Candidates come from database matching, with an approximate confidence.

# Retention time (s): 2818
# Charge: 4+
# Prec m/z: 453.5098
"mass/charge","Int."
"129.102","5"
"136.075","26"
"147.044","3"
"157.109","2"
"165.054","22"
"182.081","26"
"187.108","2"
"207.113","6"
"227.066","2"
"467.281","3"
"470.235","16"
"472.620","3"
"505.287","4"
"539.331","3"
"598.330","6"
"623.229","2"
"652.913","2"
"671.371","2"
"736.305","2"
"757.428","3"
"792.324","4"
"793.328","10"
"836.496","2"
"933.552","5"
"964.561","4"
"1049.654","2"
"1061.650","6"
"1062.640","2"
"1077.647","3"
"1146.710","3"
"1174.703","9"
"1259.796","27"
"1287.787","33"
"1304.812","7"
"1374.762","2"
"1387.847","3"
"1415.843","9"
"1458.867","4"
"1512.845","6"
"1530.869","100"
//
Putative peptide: RPTDKPLRLPLQDVY - high
Formula: C82H135N23O23
Calculated monoisotopic mass: 1810.0101 Da
Backbone bonds with an ion: 9 of 14
From protein: Elongation factor 1-alpha (TEF, Q09069)
Residues: 239-253
Protein's organism: Sordaria macrospora
Observed mass: 1810.010 Da
Specificity: one end was not made by the enzyme
Residues the ladder does not order: R1-D4, P6-R8
Peaks accounted for:
136.075 Y immonium
182.081 y1
470.235 b4
472.620 b12^3
539.331 b9^2
598.330 b5
757.428 b13-NH3^2
964.561 b8
1049.654 a9
1077.647 b9
1146.710 a10
1174.703 b10
1259.796 a11
1287.787 b11
1387.847 a12
1415.843 b12
1530.869 b13

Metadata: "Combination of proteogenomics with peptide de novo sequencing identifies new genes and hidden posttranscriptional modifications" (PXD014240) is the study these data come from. The sample was obtained from Sordaria macrospora. Recorded for this sample: strain: R19027 (wild type); genotype: wild type; genome: PRJNA391581; material: mycelium; time: 7 days; medium: BMM liquid medium; method: trypsin digestion, pH 8. The proteins had been digested by trypsin.